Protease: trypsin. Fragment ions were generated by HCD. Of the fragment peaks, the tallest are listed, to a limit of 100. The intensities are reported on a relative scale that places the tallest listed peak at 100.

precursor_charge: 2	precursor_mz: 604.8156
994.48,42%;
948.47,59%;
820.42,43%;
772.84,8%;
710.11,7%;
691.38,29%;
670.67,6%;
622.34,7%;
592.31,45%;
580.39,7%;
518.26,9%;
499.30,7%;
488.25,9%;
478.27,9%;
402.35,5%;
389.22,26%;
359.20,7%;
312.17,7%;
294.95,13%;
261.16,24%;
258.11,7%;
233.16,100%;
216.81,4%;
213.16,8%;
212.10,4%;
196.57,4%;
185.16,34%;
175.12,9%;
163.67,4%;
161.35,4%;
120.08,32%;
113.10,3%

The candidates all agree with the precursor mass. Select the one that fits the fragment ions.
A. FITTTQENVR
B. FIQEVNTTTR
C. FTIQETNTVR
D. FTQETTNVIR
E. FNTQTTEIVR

B = FIQEVNTTTR.

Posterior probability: 0.99
Marked peaks: 120.08 imm. F; 175.12 y1; 233.16 a2; 258.11 int. QE; 261.16 b2; 359.20 y3-H2O; 389.22 b3; 478.27 y4; 518.26 b4; 592.31 y5; 691.38 y6; 820.42 y7; 948.47 y8